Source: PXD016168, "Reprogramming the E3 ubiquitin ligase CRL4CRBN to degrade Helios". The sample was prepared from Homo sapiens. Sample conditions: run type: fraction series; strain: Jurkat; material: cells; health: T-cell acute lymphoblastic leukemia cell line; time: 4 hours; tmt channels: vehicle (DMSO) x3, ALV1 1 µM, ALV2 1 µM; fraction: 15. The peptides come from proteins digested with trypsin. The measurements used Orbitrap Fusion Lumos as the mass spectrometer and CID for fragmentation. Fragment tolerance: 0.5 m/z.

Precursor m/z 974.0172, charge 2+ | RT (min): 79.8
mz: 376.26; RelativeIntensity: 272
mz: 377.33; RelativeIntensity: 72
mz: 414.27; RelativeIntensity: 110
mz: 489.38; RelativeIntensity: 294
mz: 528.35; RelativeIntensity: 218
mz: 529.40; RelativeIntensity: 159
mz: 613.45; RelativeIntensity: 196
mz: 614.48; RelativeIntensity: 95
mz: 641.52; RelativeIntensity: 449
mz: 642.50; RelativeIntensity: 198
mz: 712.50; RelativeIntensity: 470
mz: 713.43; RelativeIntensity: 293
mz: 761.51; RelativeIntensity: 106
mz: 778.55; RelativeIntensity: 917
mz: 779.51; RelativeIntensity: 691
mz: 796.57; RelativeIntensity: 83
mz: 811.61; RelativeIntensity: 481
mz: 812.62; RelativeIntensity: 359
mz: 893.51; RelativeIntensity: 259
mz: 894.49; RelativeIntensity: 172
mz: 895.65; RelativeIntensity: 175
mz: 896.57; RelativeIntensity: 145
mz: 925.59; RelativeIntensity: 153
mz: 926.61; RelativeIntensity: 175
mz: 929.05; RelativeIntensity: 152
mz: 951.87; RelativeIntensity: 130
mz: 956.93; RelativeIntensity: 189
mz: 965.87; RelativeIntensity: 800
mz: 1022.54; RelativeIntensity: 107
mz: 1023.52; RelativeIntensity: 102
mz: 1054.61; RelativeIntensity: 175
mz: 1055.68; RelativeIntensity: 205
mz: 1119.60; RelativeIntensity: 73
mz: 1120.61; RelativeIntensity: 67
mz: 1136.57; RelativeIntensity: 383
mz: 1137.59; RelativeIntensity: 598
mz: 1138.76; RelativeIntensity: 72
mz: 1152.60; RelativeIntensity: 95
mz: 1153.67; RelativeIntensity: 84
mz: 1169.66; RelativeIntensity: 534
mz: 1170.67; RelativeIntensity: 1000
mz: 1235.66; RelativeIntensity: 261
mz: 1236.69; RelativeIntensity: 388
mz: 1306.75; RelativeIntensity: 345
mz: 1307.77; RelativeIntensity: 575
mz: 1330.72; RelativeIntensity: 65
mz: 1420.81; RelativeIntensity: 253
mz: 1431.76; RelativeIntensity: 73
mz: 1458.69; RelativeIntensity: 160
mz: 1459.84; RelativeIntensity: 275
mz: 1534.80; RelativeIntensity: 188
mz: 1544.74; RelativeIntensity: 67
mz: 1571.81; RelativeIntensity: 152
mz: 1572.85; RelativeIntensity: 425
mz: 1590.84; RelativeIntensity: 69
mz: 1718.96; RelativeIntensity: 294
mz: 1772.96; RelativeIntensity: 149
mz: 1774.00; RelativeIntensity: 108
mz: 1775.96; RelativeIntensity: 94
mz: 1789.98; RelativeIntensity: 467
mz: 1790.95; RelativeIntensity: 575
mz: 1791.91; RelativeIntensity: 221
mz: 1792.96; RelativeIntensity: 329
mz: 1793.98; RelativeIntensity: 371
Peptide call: [+229.1629]-PSNLAVNEDC[+57.0215]ELK[+229.1629] - 0.99
Calculated monoisotopic mass: 1946.0185 Da | Error: +0.7 ppm | Intensity explained: 39% | Backbone bonds with an ion: 10 of 12 | Source protein: Mitogen-activated protein kinase 14 (MAPK14, Q16539) | Protein positions: 153-165
Annotated peaks: 376.26 is y1, 377.33 is y1 isotope, 414.27 is b2, 489.38 is y2, 528.35 is b3, 613.45 is a4, 641.52 is b4, 642.50 is b4 isotope, 712.50 is b5, 761.51 is y4-NH3, 778.55 is y4, 811.61 is b6, 893.51 is y5, 894.49 is y5 isotope, 925.59 is b7, 1022.54 is y6, 1054.61 is b8, 1119.60 is y7-NH3, 1136.57 is y7, 1152.60 is b9-NH3, 1153.67 is b9-NH3 isotope, 1169.66 is b9, 1235.66 is y8, 1306.75 is y9, 1458.69 is b11, 1571.81 is b12